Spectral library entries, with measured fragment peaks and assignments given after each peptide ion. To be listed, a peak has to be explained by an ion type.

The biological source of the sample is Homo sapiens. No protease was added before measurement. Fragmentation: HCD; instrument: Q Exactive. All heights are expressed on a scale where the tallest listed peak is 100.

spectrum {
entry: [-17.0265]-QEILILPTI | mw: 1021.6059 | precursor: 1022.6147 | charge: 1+
'86.10': 29 "L/I immonium"
'330.20': 36 "y3"
'354.17': 16 "b3"
'439.25': 19 "a4"
'443.29': 18 "y4"
'467.25': 100 "b4"
'552.34': 9 "a5"
'580.33': 46 "b5"
}
ID confidence: confident, 98%

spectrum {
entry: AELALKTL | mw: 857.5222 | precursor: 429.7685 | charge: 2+
'84.08': 22 "K-NH3 immonium"
'86.10': 100 "L/I immonium"
'102.06': 19 "E immonium"
'132.10': 14 "y1"
'157.13': 6 "internal-LA-CO"
'173.09': 77 "a2"
'185.13': 13 "internal-LA"
'201.09': 82 "b2"
'233.15': 8 "y2"
'242.19': 24 "internal-LK"
'298.21': 7 "internal-LAL"
'313.22': 8 "internal-ALK"
'314.17': 12 "b3"
'361.24': 22 "y3"
'414.27': 7 "internal-ALKT"
'426.31': 8 "internal-LALK"
'474.33': 19 "y4"
'527.36': 13 "y5-H2O"
'545.37': 26 "y5"
'658.45': 24 "y6"
}
ID confidence: confident, 99%

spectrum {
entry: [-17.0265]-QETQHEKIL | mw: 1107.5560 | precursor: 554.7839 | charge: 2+
'84.04': 8 "a1"
'84.08': 22 "K-NH3 immonium"
'86.10': 100 "L/I immonium"
'102.06': 9 "E immonium"
'110.07': 12 "H immonium"
'132.10': 21 "y1"
'241.08': 10 "b2"
'245.19': 8 "y2"
'489.24': 17 "b8++"
'736.29': 8 "b6"
'864.39': 22 "b7"
}
ID confidence: fairly confident, 95%